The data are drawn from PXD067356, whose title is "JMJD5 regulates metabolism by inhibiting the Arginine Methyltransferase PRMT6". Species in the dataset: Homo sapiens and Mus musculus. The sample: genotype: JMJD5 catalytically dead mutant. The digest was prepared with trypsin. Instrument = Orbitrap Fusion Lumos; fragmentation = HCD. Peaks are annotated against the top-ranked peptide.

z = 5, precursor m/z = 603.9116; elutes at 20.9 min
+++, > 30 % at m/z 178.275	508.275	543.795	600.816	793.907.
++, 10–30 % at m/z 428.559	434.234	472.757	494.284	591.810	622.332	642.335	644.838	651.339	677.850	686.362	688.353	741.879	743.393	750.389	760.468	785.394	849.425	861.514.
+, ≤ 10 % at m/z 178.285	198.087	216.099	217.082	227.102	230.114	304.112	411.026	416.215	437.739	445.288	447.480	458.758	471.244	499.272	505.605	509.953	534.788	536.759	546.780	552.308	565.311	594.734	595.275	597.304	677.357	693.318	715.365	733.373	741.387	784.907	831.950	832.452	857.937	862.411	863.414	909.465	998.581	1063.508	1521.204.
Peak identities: 445.288 y4, 760.468 y7 +TTL, 861.514 y8 +T, 998.581 y9 +H, 565.311 y10++ +M, 622.332 y11++ +N, 686.362 y12++ +Q, 750.389 y13++ +Q, 793.907 y14++ +S, 857.937 y15++ +Q, 416.215 b7++, 472.757 b8++ +L, 508.275 b9++ +A, 543.795 b10++ +A, 600.816 b11++ +N, 651.339 b12++ +T, 715.365 b13++ +Q, 677.357 y12-H2O++, 677.850 y12-NH3++, 741.387 y13-H2O++, 741.879 y13-NH3++, 784.907 y14-H2O++, 785.394 y14-NH3++, 849.425 y15-NH3++, 499.272 b9-H2O++, 534.788 b10-H2O++, 591.810 b11-H2O++, 642.335 b12-H2O++, 198.087 int(NT-H2O), 216.099 int(NT), 230.114 int(TQ)
Rank 1: EVHRHTALAANTQSQQNMHTTTLARAK, almost certain, 99%
PTMs: none; Explained intensity: 67%; Protein: WD repeat-containing protein 7 (WDR7, Q9Y4E6); Residues: 1277-1303; Neutral mass: 3014.522 Da